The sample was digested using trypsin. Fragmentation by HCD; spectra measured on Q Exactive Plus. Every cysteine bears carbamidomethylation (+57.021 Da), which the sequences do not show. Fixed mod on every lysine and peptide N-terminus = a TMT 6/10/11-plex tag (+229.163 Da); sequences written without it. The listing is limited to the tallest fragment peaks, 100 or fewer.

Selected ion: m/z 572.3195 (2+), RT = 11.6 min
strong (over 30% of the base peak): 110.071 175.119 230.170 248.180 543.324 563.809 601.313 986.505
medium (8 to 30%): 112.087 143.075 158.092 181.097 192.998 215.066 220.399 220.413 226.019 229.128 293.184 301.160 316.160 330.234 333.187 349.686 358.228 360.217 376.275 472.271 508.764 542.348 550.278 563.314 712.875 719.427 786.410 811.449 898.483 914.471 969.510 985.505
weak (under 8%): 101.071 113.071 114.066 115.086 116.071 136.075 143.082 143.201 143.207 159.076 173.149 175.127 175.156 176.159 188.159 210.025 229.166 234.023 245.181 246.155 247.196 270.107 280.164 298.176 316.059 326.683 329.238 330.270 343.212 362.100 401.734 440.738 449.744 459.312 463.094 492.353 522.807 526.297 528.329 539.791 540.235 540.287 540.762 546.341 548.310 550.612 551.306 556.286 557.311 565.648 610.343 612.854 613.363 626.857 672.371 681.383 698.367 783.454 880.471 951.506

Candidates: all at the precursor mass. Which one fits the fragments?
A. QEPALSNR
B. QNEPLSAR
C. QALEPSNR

The answer is B. b and y ions matched in the spectrum: 4 for A, 13 for B and 5 for C.

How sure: high, 99%
Peak labels: 175.119 -> y1 | 246.155 -> y2 | 333.187 -> y3 | 543.324 -> y5 | 672.371 -> y6 | 786.410 -> y7 | 358.228 -> b1 | 472.271 -> b2 | 601.313 -> b3 | 698.367 -> b4 | 811.449 -> b5 | 898.483 -> b6 | 969.510 -> b7 | 158.092 -> y1-NH3 | 229.128 -> y2-NH3 | 316.160 -> y3-NH3 | 526.297 -> y5-NH3 | 880.471 -> b6-H2O | 951.506 -> b7-H2O | 330.234 -> a1 | 783.454 -> a5 | 563.314 -> precursor-H2O^2+ | 563.809 -> precursor-NH3^2+ | 159.076 -> SA internal | 280.164 -> PLS-H2O internal | 298.176 -> PLS internal | 101.071 -> imm(Q) | 112.087 -> imm(R-NH3) | 230.170 -> tag ion